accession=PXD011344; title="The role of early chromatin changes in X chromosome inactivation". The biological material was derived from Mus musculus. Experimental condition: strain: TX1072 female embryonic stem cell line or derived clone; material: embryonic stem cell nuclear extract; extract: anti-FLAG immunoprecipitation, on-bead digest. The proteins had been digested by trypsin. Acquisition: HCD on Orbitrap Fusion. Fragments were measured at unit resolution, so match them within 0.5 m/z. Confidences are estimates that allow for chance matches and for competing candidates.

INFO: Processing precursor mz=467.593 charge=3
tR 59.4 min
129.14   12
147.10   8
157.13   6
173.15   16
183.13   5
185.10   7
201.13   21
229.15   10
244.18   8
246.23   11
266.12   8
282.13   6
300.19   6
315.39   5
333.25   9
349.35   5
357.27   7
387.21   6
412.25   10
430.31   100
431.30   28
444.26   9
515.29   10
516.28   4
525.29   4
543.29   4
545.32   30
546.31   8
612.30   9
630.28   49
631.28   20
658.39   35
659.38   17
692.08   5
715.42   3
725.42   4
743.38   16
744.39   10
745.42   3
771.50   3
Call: DKSLADILDPSVK, almost certain
PTMs: none; Formula: C61H105N15O22; Cleavages seen: 10 of 12; Protein match: Protein Shroom2 (Shroom2, A2ALU4); Taxon: Mus musculus; Stretches of unproven order: D1-K2, S3-L4
Ion assignments:
147.10: y_1
246.23: y_2
333.25: y_3
430.31: y_4
545.32: y_5
658.39: y_6
771.50: y_7
244.18: b_2
444.26: b_4
515.29: b_5
630.28: b_6
743.38: b_7
129.14: y_1-H2O
229.15: y_2-NH3
412.25: y_4-H2O
612.30: b_6-H2O
725.42: b_7-H2O
431.30: y_4 isotope
516.28: b_5 isotope
546.31: y_5 isotope
631.28: b_6 isotope
659.38: y_6 isotope
744.39: b_7 isotope